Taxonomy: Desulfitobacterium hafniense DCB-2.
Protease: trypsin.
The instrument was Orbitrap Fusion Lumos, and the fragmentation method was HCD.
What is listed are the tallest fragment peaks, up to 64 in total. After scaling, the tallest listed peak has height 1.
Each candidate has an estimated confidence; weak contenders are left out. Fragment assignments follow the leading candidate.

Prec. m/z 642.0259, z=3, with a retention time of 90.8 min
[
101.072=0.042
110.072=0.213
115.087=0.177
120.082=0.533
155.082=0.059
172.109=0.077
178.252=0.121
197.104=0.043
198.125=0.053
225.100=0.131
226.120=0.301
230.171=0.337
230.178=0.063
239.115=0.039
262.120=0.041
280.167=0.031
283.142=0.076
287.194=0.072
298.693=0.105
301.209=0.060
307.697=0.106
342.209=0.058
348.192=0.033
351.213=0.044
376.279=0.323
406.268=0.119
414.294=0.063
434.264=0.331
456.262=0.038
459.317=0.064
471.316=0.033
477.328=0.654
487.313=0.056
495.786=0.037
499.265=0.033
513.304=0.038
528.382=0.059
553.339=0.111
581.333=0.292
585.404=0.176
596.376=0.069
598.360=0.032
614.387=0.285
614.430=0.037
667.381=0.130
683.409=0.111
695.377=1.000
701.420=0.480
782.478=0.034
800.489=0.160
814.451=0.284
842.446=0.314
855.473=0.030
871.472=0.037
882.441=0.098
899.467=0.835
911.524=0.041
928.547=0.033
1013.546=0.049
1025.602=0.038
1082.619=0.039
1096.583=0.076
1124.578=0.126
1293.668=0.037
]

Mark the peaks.
y1 = 376.279, y2 = 477.328, y3 = 614.387, y3(2+) = 307.697, y4 = 701.420, y4(2+) = 351.213, y5 = 800.489, y6 = 928.547, y7 = 1025.602, y7(2+) = 513.304, y8 = 1082.619, b1 = 287.194, b2 = 434.264, b3 = 581.333, b4 = 695.377, b5 = 842.446, b6 = 899.467, b8 = 1124.578, y2-H2O = 459.317, y3-H2O = 596.376, y3-H2O(2+) = 298.693, y4-H2O = 683.409, y4-H2O(2+) = 342.209, y5-H2O = 782.478, y6-NH3 = 911.524, y6-NH3(2+) = 456.262, b6-NH3 = 882.441, b10-NH3 = 1293.668, a2 = 406.268, a3 = 553.339, a4 = 667.381, a5 = 814.451, a6 = 871.472, a8 = 1096.583, internal-GP = 155.082, internal-SH-CO = 197.104, internal-PQ-CO = 198.125, internal-SH = 225.100, internal-PQ = 226.120, internal-HT = 239.115, internal-FN = 262.120, internal-GPQ = 283.142, imm(Q) = 101.072, imm(H) = 110.072, imm(F) = 120.082, intact tag = 230.171

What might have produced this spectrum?
- [TMT6plex]-GFFNFGPQVSHTK[TMT6plex] | 0.99

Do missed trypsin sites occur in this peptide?
The peptide contains none.

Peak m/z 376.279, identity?
Identity of m/z 376.279: y1 - the last residue (K), charge 1+.

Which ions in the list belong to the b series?
b1, b2, b3, b4, b5, b6 and b8.